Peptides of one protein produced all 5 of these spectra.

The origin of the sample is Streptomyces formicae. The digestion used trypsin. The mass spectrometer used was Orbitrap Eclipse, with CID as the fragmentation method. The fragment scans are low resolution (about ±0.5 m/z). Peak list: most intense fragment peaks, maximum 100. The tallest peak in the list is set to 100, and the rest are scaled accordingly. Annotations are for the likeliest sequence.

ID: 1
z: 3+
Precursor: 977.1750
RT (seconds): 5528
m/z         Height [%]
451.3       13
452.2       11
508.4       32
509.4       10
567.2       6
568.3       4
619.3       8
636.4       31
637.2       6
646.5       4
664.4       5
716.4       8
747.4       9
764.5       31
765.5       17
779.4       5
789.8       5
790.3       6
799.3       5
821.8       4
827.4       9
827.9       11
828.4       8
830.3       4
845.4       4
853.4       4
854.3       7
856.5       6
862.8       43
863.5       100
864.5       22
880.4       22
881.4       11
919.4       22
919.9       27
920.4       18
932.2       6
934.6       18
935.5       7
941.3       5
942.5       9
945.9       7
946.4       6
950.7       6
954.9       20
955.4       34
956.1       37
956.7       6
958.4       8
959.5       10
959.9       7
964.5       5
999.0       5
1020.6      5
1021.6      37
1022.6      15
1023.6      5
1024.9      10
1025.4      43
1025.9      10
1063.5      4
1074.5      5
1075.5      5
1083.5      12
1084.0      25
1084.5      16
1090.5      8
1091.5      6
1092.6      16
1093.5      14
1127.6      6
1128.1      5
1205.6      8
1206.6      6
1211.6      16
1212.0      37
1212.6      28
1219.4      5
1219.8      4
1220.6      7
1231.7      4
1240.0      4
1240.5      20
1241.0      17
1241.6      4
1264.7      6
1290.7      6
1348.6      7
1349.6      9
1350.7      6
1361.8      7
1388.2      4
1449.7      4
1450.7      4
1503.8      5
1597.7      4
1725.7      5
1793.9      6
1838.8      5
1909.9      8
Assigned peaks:
y1 451.3
y2 508.4
y2 M+1 509.4
b2 567.2
y3-NH3 619.3
y3 636.4
y3 M+1 637.2
b3 664.4
y4-NH3 747.4
y4 764.5
y4 M+1 765.5
b4 779.4
b12^2+ 827.9
b13^2+ 862.8
y5 863.5
y5 M+1 864.5
b5 880.4
b5 M+1 881.4
b14^2+ 919.4
y6 934.6
y6 M+1 935.5
b15^2+ 955.4
b6-H2O 959.5
y7 1021.6
y7 M+1 1022.6
y17^2+ 1025.4
b18^2+ 1084.0
b7 1090.5
b7 M+1 1091.5
y8 1092.6
b20^2+ 1212.0
b21^2+ 1240.5
b9 1348.6
b10 1449.7
b10 M+1 1450.7
Ranking:
1) (+304.21)-FDPDTPLEETM(+15.99)GALASAVQQGK(+304.21) (0.99)

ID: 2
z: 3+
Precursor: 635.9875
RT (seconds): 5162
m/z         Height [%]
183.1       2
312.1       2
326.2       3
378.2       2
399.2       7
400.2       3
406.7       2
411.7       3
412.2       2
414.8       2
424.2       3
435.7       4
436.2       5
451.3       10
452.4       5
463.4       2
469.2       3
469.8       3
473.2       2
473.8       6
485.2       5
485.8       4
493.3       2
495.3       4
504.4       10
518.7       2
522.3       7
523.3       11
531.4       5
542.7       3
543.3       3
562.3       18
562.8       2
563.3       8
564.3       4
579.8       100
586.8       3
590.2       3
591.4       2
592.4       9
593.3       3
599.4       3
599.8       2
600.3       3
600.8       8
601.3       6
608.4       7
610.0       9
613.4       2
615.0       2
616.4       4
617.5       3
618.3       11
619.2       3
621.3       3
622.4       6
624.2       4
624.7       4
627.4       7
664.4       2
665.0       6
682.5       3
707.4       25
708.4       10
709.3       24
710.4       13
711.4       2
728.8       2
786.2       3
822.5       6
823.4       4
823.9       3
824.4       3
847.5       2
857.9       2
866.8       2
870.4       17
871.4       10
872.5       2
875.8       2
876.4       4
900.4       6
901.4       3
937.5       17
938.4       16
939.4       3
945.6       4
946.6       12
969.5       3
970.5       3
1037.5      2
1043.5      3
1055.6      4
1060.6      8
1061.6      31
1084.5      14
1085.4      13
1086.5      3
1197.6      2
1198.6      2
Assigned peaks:
y2 312.1
y3 399.2
y3 M+1 400.2
y6^2+ 411.7
b1 436.2
b2 493.3
y8^2+ 518.7
y4 562.3
b3 592.4
b3 M+1 593.3
b4 707.4
b4 M+1 708.4
y5 709.3
y5 M+1 710.4
y6 822.5
b5 870.4
b5 M+1 871.4
y7 937.5
b6 969.5
b7 1084.5
b8 1197.6
b8 M+1 1198.6
Ranking:
1) (+304.21)-MGVDYVDIFYSHR (0.99)

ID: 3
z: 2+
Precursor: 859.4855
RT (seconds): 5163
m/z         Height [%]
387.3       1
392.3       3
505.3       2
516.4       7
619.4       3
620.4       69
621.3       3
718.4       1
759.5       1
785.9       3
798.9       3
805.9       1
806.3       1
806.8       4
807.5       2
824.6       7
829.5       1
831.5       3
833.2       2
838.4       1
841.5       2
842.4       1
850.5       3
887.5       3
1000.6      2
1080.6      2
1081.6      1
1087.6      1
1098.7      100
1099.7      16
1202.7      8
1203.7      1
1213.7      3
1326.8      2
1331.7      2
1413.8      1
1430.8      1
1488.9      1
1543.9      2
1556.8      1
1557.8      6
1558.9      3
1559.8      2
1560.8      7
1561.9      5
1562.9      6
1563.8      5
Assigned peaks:
y3 387.3
b1 392.3
b2 505.3
y4 516.4
b3 620.4
b3 M+1 621.3
y7 831.5
precursor-H2O^2+ 850.5
b6 887.5
b7 1000.6
y10-H2O 1080.6
b8 1087.6
y10 1098.7
y10 M+1 1099.7
b9 1202.7
b9 M+1 1203.7
y11 1213.7
y12 1326.8
b10 1331.7
b11 1430.8
b12 1543.9
Ranking:
1) (+304.21)-SLDPGLLSDEVLR (0.99)

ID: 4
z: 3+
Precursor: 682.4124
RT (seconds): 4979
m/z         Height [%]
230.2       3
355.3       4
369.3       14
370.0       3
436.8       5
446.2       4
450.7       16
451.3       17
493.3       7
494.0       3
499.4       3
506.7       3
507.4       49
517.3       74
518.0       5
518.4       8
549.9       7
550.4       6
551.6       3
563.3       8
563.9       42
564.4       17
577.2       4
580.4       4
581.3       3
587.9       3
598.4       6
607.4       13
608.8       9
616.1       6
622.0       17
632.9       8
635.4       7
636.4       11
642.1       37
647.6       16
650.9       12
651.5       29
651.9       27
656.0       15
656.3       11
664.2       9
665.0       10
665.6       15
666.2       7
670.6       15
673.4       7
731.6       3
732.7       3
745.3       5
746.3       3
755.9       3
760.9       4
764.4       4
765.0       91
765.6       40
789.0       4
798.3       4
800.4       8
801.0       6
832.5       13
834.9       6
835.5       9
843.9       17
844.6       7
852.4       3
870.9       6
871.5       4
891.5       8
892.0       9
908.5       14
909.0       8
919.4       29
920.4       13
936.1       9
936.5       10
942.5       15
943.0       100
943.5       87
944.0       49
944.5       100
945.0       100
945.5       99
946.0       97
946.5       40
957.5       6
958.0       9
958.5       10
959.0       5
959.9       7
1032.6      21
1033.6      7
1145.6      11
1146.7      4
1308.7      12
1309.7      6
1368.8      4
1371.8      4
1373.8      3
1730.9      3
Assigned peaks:
b1^2+ 369.3
y4 446.2
b2^2+ 450.7
y5-H2O 499.4
b3^2+ 507.4
y5 517.3
b4^2+ 563.9
b5^2+ 607.4
b6-H2O^2+ 642.1
b6^2+ 650.9
y7 745.3
y7 M+1 746.3
b8^2+ 765.0
b9^2+ 800.4
y8 832.5
b10-NH3^2+ or b10-H2O^2+ 835.5
b10^2+ 843.9
b11-H2O^2+ 891.5
y9 919.4
y9 M+1 920.4
b12^2+ 936.5
y10 1032.6
y10 M+1 1033.6
y11 1145.6
y11 M+1 1146.7
y12 1308.7
y12 M+1 1309.7
Ranking:
1) (+304.21)-K(+304.21)YLLSSLDASLAR (0.99)

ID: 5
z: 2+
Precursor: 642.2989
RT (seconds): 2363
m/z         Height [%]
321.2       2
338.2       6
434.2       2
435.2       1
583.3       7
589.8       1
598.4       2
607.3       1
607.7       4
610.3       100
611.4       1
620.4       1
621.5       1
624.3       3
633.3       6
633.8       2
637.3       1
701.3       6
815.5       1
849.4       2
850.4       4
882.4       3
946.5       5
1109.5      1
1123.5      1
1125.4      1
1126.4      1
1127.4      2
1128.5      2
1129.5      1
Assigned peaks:
y2 338.2
b2 583.3
precursor-H2O^2+ 633.3
y5 701.3
b5 946.5
b6 1109.5
Ranking:
1) (+304.21)-YDSM(+15.99)EYR (0.95)

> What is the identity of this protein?
Putative ion channel subunit (KY5_5152c, A0A291QED4).

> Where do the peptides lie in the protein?
YDSMEYR (24-30), KYLLSSLDASLAR (128-140), MGVDYVDIFYSHR (141-153), FDPDTPLEETMGALASAVQQGK (154-175), SLDPGLLSDEVLR (263-275).

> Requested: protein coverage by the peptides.
That is 68 of 355 residues, so 19%.